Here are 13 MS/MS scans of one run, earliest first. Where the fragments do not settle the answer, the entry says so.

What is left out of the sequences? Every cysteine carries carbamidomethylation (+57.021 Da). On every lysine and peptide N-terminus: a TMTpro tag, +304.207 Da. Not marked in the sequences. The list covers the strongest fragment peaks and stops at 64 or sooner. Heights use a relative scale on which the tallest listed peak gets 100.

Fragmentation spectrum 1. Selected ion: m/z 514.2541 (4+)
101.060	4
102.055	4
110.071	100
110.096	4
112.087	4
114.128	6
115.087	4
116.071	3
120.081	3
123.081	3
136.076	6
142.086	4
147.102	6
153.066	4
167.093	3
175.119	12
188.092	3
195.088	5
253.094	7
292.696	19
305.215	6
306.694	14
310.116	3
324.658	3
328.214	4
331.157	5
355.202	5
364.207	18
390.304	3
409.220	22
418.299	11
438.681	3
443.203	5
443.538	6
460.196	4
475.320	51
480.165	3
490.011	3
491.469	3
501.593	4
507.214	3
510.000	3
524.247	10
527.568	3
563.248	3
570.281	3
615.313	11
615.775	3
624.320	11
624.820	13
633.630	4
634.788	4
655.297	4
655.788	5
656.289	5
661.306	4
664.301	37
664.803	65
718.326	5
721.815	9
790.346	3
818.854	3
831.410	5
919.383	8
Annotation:
| m/z | ion |
|---|---|
| 175.119 | y1+ +R |
| 409.220 | y3+ +AY |
| 524.247 | y4+ +D |
| 661.306 | y5+ +H |
| 331.157 | y5++ |
| 718.326 | y6+ +G |
| 831.410 | y7+ +L |
| 615.775 | y9++ +Y[+79.9663]R |
| 664.301 | y10++ +P |
| 443.203 | y10+++ |
| 721.815 | y11++ +D |
| 790.346 | y12++ +H |
| 818.854 | y13++ +G |
| 418.299 | b1+ +L |
| 475.320 | b2+ +G |
| 306.694 | b3++ +H |
| 364.207 | b4++ +D |
| 655.297 | y10-H2O++ |
| 655.788 | y10-NH3++ |
| 355.202 | b4-H2O++ |
| 390.304 | a1+ |
| 510.000 | precursor-NH3++++ |
| 167.093 | GH-CO internal |
| 195.088 | GH internal |
| 253.094 | HD internal |
| 310.116 | GHD internal |
| 110.071 | imm H |
| 112.087 | imm R-NH3 |
| 136.076 | imm Y |
| 305.215 | intact tag |
| 443.538 | y10+++ 13C |
| 656.289 | y10-NH3++ 13C |
Candidate: LGHDPY[+79.9663]RLGHDAYR, near certain, 99%
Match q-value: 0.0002

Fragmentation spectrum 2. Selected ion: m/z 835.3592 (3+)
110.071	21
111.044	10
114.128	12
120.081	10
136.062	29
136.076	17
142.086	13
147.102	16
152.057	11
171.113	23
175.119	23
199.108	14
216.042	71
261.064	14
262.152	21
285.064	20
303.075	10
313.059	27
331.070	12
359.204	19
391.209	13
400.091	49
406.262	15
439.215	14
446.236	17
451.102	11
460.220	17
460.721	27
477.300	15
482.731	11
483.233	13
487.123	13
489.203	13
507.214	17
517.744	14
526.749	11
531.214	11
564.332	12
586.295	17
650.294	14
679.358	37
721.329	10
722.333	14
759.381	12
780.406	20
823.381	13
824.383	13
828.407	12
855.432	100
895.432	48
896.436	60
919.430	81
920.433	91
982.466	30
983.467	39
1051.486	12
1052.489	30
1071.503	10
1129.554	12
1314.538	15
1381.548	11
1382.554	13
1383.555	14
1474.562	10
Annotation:
| m/z | ion |
|---|---|
| 175.119 | y1+ +R |
| 262.152 | y2+ +S |
| 359.204 | y3+ +P |
| 446.236 | y4+ +S |
| 650.294 | y6+ +GM[+15.9949] |
| 721.329 | y7+ +A |
| 919.430 | y9+ +PT |
| 460.220 | y9++ |
| 406.262 | b1+ +T |
| 477.300 | b2+ +A |
| 564.332 | b3+ +S |
| 679.358 | b4+ +D |
| 780.406 | b5+ +T |
| 895.432 | b6+ +D |
| 982.466 | b7+ +S |
| 586.295 | y6-CH4SO+ |
| 855.432 | y9-CH4SO+ |
| 1051.486 | b8-H2O+ |
| 136.076 | imm Y |
| 216.042 | imm Y(ph) |
| 920.433 | y9+ 13C |
Candidate: TASDTDSSY[+79.9663]CIPTAGM[+15.9949]SPSR, very likely, 90%

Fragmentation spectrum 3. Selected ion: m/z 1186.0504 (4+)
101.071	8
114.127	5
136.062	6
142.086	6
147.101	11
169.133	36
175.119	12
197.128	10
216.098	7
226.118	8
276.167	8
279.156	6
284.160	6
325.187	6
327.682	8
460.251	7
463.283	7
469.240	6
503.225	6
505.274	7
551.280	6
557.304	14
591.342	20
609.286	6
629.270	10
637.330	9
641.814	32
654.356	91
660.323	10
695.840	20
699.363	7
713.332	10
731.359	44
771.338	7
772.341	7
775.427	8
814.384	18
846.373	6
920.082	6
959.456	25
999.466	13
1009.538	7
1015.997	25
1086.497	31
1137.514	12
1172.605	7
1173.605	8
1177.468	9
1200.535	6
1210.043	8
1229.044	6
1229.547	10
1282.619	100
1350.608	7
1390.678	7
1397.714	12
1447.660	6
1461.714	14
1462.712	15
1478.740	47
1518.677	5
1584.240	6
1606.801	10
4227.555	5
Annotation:
| m/z | ion |
|---|---|
| 175.119 | y1+ +R |
| 1282.619 | b9+ |
| 1606.801 | b27++ |
| 101.071 | imm Q |
Candidate: MMWNISAGSSSEAILNTM[+15.9949]SQELVPASRVALAGEY[+79.9663]GAVTY[+79.9663]R, long shot, 35%

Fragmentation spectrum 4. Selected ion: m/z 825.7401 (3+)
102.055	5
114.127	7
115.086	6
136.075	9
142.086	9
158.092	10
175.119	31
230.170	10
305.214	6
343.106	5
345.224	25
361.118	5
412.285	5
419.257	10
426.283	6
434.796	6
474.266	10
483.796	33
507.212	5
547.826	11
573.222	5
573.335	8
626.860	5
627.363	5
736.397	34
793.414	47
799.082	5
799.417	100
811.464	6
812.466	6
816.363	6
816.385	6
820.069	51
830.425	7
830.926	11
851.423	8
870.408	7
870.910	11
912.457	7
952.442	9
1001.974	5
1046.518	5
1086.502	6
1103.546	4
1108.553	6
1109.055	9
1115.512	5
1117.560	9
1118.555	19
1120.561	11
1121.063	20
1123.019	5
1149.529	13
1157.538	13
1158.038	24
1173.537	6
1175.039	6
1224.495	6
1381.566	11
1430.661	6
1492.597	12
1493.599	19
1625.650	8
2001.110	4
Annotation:
| m/z | ion |
|---|---|
| 175.119 | y1+ +R |
| 345.224 | y3+ +GL |
| 474.266 | y4+ +E |
| 573.335 | y5+ +V |
| 736.397 | y6+ +Y |
| 851.423 | y7+ +D |
| 1381.566 | y11+ |
| 419.257 | b1+ +N |
| 426.283 | b2++ +K |
| 483.796 | b3++ +D |
| 547.826 | b4++ +Q |
| 626.860 | b6++ +GT |
| 870.408 | b9++ +Y[+79.9663]ED |
| 158.092 | y1-NH3+ |
| 1492.597 | y12-NH3+ |
| 820.069 | precursor-NH3+++ |
| 102.055 | imm E |
| 136.075 | imm Y |
| 305.214 | intact tag |
| 627.363 | b6++ 13C |
| 870.910 | b9++ 13C |
| 1493.599 | y12-NH3+ 13C |
Candidate: NKDQGTY[+79.9663]EDYVEGLR, near certain, 99%

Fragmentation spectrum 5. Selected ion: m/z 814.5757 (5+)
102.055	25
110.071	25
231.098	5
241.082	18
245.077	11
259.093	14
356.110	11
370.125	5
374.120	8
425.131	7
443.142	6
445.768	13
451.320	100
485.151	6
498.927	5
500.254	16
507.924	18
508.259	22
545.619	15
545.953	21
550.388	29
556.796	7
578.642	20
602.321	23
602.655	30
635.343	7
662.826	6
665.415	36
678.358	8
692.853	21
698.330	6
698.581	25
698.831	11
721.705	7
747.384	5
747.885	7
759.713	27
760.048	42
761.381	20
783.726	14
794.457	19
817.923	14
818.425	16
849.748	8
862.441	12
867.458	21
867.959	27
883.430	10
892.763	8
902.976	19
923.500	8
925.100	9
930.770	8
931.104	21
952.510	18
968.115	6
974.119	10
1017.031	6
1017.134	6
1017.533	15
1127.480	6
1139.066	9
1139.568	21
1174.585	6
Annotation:
| m/z | ion |
|---|---|
| 451.320 | y1+ +K |
| 550.388 | y2+ +V |
| 665.415 | y3+ +D |
| 794.457 | y4+ +E |
| 923.500 | y5+ +E |
| 862.441 | b6+ |
| 500.254 | b7++ +H |
| 556.796 | b8++ +I |
| 692.853 | b11++ +SGQ |
| 761.381 | b12++ +H |
| 507.924 | b12+++ |
| 817.923 | b13++ +L |
| 545.619 | b13+++ |
| 867.458 | b14++ +V |
| 578.642 | b14+++ |
| 902.976 | b15++ +A |
| 602.321 | b15+++ |
| 952.510 | b16++ +V |
| 635.343 | b16+++ |
| 1017.031 | b17++ +E |
| 678.358 | b17+++ |
| 1139.066 | b19++ +ED |
| 759.713 | b19+++ |
| 1174.585 | b20++ +A |
| 231.098 | EE-CO internal |
| 241.082 | EE-H2O internal |
| 245.077 | ED internal |
| 259.093 | EE internal |
| 356.110 | EED-H2O internal |
| 374.120 | EED internal |
| 102.055 | imm E |
| 110.071 | imm H |
| 508.259 | b12+++ 13C |
| 545.953 | b13+++ 13C |
| 602.655 | b15+++ 13C |
| 760.048 | b19+++ 13C |
| 818.425 | b13++ 13C |
| 867.959 | b14++ 13C |
| 1139.568 | b19++ 13C |
Candidate: CGSGPVHISGQHLVAVEEDAES[+79.9663]EDEEEEDVK, near certain, 99%
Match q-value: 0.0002

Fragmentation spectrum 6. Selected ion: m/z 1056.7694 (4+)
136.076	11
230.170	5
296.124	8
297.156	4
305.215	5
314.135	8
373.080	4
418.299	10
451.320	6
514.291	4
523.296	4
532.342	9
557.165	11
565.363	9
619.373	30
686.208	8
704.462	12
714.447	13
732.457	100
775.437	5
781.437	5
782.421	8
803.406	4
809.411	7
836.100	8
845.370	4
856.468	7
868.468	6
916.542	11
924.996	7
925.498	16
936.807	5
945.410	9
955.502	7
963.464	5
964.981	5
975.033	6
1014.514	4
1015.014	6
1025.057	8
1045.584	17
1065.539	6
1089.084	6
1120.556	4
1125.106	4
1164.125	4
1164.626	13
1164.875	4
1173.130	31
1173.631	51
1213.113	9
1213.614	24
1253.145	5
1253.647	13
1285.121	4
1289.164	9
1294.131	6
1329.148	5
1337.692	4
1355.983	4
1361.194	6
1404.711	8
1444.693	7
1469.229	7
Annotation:
| m/z | ion |
|---|---|
| 451.320 | y1+ +K |
| 565.363 | y2+ +N |
| 781.437 | y4+ +SE |
| 868.468 | y5+ +S |
| 955.502 | y6+ +S |
| 856.468 | y12++ |
| 924.996 | y13++ +H |
| 1025.057 | y15++ +TV |
| 1089.084 | y16++ +Q |
| 1173.130 | y18++ +PA |
| 782.421 | y18+++ |
| 1253.145 | y19++ +C |
| 1164.875 | y28+++ |
| 418.299 | b1+ +L |
| 532.342 | b2+ +N |
| 619.373 | b3+ +S |
| 732.457 | b4+ +L |
| 916.542 | b6+ +PS |
| 1045.584 | b7+ +E |
| 1337.692 | b9+ +YE |
| 1164.626 | y8-H2O+ |
| 1164.125 | y18-H2O++ |
| 714.447 | b4-H2O+ |
| 704.462 | a4+ |
| 296.124 | PSE-H2O internal |
| 297.156 | PAQ internal |
| 314.135 | PSE internal |
| 136.076 | imm Y |
| 305.215 | intact tag |
| 925.498 | y13++ 13C |
| 1173.631 | y18++ 13C |
| 1253.647 | y19++ 13C |
Candidate: LNSLPSEYESGS[+79.9663]ACPAQTVHYRPINLSSSENK, long shot, 30%; LNSLPSEYES[+79.9663]GSACPAQTVHYRPINLSSSENK, long shot, 30%; LNSLPSEY[+79.9663]ESGSACPAQTVHYRPINLSSSENK, long shot, 30%
The peaks do not settle the modification site.

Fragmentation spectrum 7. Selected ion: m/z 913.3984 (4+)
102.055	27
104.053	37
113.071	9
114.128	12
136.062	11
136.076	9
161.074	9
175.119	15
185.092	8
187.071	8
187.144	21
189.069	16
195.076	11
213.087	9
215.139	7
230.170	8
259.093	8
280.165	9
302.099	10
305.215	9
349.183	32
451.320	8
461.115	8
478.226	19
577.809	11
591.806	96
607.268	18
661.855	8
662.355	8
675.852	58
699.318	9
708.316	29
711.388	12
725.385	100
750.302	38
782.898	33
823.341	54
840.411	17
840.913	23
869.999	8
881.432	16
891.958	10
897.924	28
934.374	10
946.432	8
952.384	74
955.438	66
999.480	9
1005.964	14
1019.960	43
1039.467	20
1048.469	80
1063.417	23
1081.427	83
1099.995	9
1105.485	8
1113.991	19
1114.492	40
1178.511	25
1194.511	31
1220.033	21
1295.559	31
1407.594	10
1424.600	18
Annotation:
| m/z | ion |
|---|---|
| 175.119 | y1+ +R |
| 349.183 | y3+ +SS |
| 478.226 | y4+ +E |
| 607.268 | y5+ +E |
| 708.316 | y6+ +T |
| 823.341 | y7+ +D |
| 952.384 | y8+ +E |
| 1081.427 | y9+ +E |
| 1194.511 | y10+ +L |
| 1295.559 | y11+ +T |
| 1424.600 | y12+ +E |
| 750.302 | b3+ +SY[+79.9663]D |
| 591.806 | b4++ +K |
| 675.852 | b6++ +PA |
| 725.385 | b7++ +V |
| 782.898 | b8++ +D |
| 840.411 | b9++ +D |
| 897.924 | b10++ +D |
| 955.438 | b11++ +D |
| 1019.960 | b12++ +E |
| 1048.469 | b13++ +G |
| 1113.991 | b14++ +M |
| 1178.511 | b15++ +E |
| 934.374 | y8-H2O+ |
| 1063.417 | y9-H2O+ |
| 946.432 | b11-H2O++ |
| 1039.467 | b13-H2O++ |
| 1105.485 | b14-NH3++ |
| 1220.033 | b16-H2O++ |
| 161.074 | GM-CO internal |
| 187.071 | EG internal |
| 187.144 | TL-CO internal |
| 189.069 | GM internal |
| 215.139 | TL internal |
| 259.093 | EE internal |
| 302.099 | DEG internal |
| 461.115 | DDDD internal |
| 102.055 | imm E |
| 104.053 | imm M |
| 136.076 | imm Y |
| 305.215 | intact tag |
| 840.913 | b9++ 13C |
| 1114.492 | b14++ 13C |
Candidate: SY[+79.9663]DKPAVDDDDEGMETLEEDTEESSR, near certain, 99%

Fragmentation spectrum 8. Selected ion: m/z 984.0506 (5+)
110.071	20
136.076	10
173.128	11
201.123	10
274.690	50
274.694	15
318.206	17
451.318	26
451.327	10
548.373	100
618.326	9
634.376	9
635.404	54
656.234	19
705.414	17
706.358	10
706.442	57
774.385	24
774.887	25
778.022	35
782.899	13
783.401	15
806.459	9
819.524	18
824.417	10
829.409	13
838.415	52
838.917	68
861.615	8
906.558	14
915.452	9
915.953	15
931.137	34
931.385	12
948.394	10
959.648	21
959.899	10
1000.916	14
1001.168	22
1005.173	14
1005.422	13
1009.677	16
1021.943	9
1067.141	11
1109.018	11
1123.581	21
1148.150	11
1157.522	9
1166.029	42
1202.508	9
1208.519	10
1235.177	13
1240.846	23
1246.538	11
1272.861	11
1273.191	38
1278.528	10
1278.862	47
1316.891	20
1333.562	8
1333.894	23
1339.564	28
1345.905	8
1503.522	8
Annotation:
| m/z | ion |
|---|---|
| 451.318 | y1+ +K |
| 548.373 | y2+ +P |
| 274.690 | y2++ |
| 635.404 | y3+ +S |
| 318.206 | y3++ |
| 706.442 | y4+ +A |
| 819.524 | y5+ +L |
| 906.558 | y6+ +S |
| 634.376 | b3+ +ESL |
| 705.414 | b4+ +A |
| 806.459 | b5+ +T |
| 656.234 | PGPCED internal |
| 110.071 | imm H |
| 136.076 | imm Y |
Candidate: ESLATSEM[+15.9949]SAFHQPGPCEDPSCLTHGDYY[+79.9663]DNLSLASPK, long shot, 35%; ESLATSEM[+15.9949]SAFHQPGPCEDPSCLTHGDY[+79.9663]YDNLSLASPK, long shot, 30%; ESLATS[+79.9663]EM[+15.9949]SAFHQPGPCEDPSCLTHGDYYDNLSLASPK, long shot, 20%
The peaks do not settle the modification site.

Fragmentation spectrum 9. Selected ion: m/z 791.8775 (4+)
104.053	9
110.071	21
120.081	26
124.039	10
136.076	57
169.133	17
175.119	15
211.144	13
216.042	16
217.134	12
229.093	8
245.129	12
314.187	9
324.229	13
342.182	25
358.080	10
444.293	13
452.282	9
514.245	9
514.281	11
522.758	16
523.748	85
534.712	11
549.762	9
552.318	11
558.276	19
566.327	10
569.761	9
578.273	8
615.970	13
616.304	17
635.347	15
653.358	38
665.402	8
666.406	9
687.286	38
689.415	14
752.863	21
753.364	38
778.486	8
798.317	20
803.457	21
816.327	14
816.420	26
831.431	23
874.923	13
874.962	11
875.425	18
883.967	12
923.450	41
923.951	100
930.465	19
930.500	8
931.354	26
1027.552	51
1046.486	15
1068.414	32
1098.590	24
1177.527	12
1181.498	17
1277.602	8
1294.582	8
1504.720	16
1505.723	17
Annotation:
| m/z | ion |
|---|---|
| 175.119 | y1+ +R |
| 687.286 | y5+ |
| 816.327 | y6+ +E |
| 931.354 | y7+ +D |
| 1068.414 | y8+ +H |
| 534.712 | y8++ |
| 1181.498 | y9+ +I |
| 1294.582 | y10+ +I |
| 1504.720 | y12+ +PI |
| 752.863 | y12++ |
| 874.923 | y14++ +PF |
| 923.450 | y15++ +P |
| 615.970 | y15+++ |
| 452.282 | b1+ +F |
| 566.327 | b2+ +N |
| 653.358 | b3+ +S |
| 816.420 | b4+ +Y |
| 930.465 | b5+ +N |
| 798.317 | y6-H2O+ |
| 635.347 | b3-H2O+ |
| 211.144 | PI internal |
| 217.134 | PF-CO internal |
| 229.093 | NN internal |
| 245.129 | PF internal |
| 324.229 | PII internal |
| 342.182 | PPF internal |
| 552.318 | PPFPI internal |
| 665.402 | PPFPII internal |
| 104.053 | imm M |
| 110.071 | imm H |
| 120.081 | imm F |
| 136.076 | imm Y |
| 216.042 | imm Y(ph) |
| 616.304 | y15+++ 13C |
| 753.364 | y12++ 13C |
| 875.425 | y14++ 13C |
| 1505.723 | y12+ 13C |
Candidate: FNSYNNAGM[+15.9949]PPFPIIIHDEPTY[+79.9663]AR, near certain, 99%

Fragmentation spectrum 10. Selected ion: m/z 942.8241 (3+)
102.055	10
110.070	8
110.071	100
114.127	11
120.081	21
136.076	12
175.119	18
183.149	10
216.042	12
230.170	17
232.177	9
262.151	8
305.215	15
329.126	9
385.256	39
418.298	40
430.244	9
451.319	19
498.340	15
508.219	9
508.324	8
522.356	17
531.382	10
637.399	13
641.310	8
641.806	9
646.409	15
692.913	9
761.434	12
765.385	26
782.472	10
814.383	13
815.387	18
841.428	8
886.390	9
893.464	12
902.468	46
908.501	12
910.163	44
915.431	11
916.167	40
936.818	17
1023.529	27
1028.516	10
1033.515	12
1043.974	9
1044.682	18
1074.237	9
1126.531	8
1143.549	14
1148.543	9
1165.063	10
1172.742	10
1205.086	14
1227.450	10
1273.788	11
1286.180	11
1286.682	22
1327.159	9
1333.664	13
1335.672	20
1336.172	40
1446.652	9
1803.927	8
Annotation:
| m/z | ion |
|---|---|
| 175.119 | y1+ +R |
| 385.256 | y3+ +PI |
| 498.340 | y4+ +I |
| 1044.682 | y7+ +GGK |
| 1172.742 | y8+ +Q |
| 1273.788 | y9+ +T |
| 637.399 | y9++ |
| 1803.927 | y13+ |
| 902.468 | y13++ |
| 1033.515 | y15++ +FD |
| 1148.543 | y17++ +DD |
| 1205.086 | y18++ +L |
| 418.298 | b1+ +L |
| 531.382 | b2+ +L |
| 646.409 | b3+ +D |
| 761.434 | b4+ +D |
| 908.501 | b5+ +F |
| 1023.529 | b6+ +D |
| 1165.063 | b15++ |
| 692.913 | y10-H2O++ |
| 893.464 | y13-H2O++ |
| 910.163 | precursor-H3PO4+++ |
| 936.818 | precursor-H2O+++ |
| 102.055 | imm E |
| 120.081 | imm F |
| 136.076 | imm Y |
| 216.042 | imm Y(ph) |
| 305.215 | intact tag |
Candidate: LLDDFDGTY[+79.9663]ETQGGKIPIR, near certain, 99%
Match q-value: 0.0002

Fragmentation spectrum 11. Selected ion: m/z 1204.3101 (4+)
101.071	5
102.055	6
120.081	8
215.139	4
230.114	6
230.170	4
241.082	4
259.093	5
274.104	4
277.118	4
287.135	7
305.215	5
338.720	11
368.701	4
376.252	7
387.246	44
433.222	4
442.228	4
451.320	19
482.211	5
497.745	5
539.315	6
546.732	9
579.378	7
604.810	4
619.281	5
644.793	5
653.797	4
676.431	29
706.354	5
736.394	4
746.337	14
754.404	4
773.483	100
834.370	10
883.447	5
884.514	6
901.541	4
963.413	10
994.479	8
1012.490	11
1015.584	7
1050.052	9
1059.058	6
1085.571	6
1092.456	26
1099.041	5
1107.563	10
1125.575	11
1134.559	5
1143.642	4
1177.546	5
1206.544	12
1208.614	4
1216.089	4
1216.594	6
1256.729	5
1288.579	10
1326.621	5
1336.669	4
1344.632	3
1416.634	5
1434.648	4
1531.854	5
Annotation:
| m/z | ion |
|---|---|
| 451.320 | y1+ +K |
| 579.378 | y2+ +Q |
| 676.431 | y3+ +P |
| 338.720 | y3++ |
| 773.483 | y4+ +P |
| 387.246 | y4++ |
| 901.541 | y5+ +Q |
| 1015.584 | y6+ +N |
| 1143.642 | y7+ +Q |
| 1256.729 | y8+ +L |
| 1531.854 | y10+ +FQ |
| 1099.041 | y15++ |
| 1134.559 | y16++ +A |
| 1216.089 | y17++ +Y |
| 376.252 | b1+ +A |
| 539.315 | b2+ +Y |
| 834.370 | b4+ +S[+79.9663]Q |
| 963.413 | b5+ +E |
| 1092.456 | b6+ +E |
| 1434.648 | b9+ +ITQ |
| 884.514 | y5-NH3+ |
| 736.394 | b4-H3PO4+ |
| 994.479 | b6-H3PO4+ |
| 1107.563 | b7-H3PO4+ |
| 1208.614 | b8-H3PO4+ |
| 1288.579 | b8-H2O+ |
| 1336.669 | b9-H3PO4+ |
| 1416.634 | b9-H2O+ |
| 215.139 | IT internal |
| 230.114 | TQ internal |
| 241.082 | EE-H2O internal |
| 259.093 | EE internal |
| 274.104 | TGD internal |
| 277.118 | FE internal |
| 287.135 | TQG internal |
| 101.071 | imm Q |
| 102.055 | imm E |
| 120.081 | imm F |
| 305.215 | intact tag |
| 1216.594 | y17++ 13C |
Candidate: AYS[+79.9663]QEEITQGFEETGDTLYAPY[+79.9663]STHFQLQNQPPQK, toss-up, 45%; AYS[+79.9663]QEEITQGFEETGDTLYAPYS[+79.9663]THFQLQNQPPQK, long shot, 25%; AYS[+79.9663]QEEITQGFEETGDTLYAPYST[+79.9663]HFQLQNQPPQK, long shot, 20%; AYS[+79.9663]QEEITQGFEETGDTLY[+79.9663]APYSTHFQLQNQPPQK, long shot, 5%
The peaks do not settle the modification site.

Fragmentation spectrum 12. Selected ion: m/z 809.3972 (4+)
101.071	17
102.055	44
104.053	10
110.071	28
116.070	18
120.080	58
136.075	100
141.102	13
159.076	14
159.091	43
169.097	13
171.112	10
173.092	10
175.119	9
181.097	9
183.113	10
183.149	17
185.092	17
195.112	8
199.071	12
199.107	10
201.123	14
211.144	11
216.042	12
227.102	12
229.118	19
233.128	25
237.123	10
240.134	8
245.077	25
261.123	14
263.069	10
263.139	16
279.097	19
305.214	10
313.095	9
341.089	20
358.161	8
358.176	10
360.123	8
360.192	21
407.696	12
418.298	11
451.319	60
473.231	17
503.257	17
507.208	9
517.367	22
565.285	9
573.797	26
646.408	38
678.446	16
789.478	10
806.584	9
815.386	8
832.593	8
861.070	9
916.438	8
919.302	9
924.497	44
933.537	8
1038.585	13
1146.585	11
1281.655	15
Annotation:
| m/z | ion |
|---|---|
| 451.319 | y1+ +K |
| 678.446 | y3+ +NI |
| 1146.585 | y6+ +PY[+79.9663]Q |
| 573.797 | y6++ |
| 418.298 | b1+ +L |
| 517.367 | b2+ +V |
| 646.408 | b3+ +E |
| 924.497 | b5+ +YD |
| 1281.655 | b8+ +IDE |
| 789.478 | y4-NH3+ |
| 565.285 | y6-NH3++ |
| 358.161 | IDE internal |
| 507.208 | VEYD internal |
| 101.071 | imm Q |
| 102.055 | imm E |
| 136.075 | imm Y |
| 216.042 | imm Y(ph) |
| 305.214 | intact tag |
Candidate: LVEYDIDEVVYDEDSPY[+79.9663]QNIK, very likely, 90%
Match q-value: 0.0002

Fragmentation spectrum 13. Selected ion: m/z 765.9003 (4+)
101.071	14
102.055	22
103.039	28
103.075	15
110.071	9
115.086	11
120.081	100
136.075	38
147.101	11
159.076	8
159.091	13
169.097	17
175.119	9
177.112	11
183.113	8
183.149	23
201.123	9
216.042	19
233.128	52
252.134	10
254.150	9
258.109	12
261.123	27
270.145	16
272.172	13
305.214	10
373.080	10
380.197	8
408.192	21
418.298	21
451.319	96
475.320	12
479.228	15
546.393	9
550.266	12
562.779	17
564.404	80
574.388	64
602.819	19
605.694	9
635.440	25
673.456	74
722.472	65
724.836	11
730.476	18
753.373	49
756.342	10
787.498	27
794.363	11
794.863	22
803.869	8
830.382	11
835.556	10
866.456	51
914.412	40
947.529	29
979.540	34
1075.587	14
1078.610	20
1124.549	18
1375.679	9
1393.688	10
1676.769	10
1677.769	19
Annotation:
| m/z | ion |
|---|---|
| 451.319 | y1+ +K |
| 564.404 | y2+ +L |
| 635.440 | y3+ +A |
| 722.472 | y4+ +S |
| 835.556 | y5+ +I |
| 418.298 | b1+ +I |
| 475.320 | b2+ +G |
| 574.388 | b3+ +V |
| 673.456 | b4+ +V |
| 730.476 | b5+ +G |
| 787.498 | b6+ +G |
| 947.529 | b7+ +C |
| 1075.587 | b8+ +Q |
| 1676.769 | b13+ |
| 546.393 | a3+ |
| 159.076 | TG internal |
| 169.097 | AP internal |
| 183.113 | IS-H2O internal |
| 201.123 | IS internal |
| 233.128 | PY-CO internal |
| 258.109 | QE internal |
| 261.123 | PY internal |
| 373.080 | EY[+79.9663] internal |
| 408.192 | PYF internal |
| 479.228 | APYF internal |
| 550.266 | PYFAA internal |
| 101.071 | imm Q |
| 102.055 | imm E |
| 120.081 | imm F |
| 136.075 | imm Y |
| 216.042 | imm Y(ph) |
| 305.214 | intact tag |
| 1677.769 | b13+ 13C |
Candidate: IGVVGGCQEY[+79.9663]TGAPYFAAISALK, likely, 70%; IGVVGGCQEYTGAPY[+79.9663]FAAISALK, long shot, 20%; IGVVGGCQEYT[+79.9663]GAPYFAAISALK, long shot, 5%
The peaks do not settle the modification site.

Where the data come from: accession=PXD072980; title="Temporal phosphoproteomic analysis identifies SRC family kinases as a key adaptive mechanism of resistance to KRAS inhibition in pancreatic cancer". Taxonomy: Homo sapiens. Sample conditions: material: pancreatic cancer cells. Enzyme: trypsin. For these measurements the instrument was Orbitrap Exploris 480 and fragmentation was done by HCD.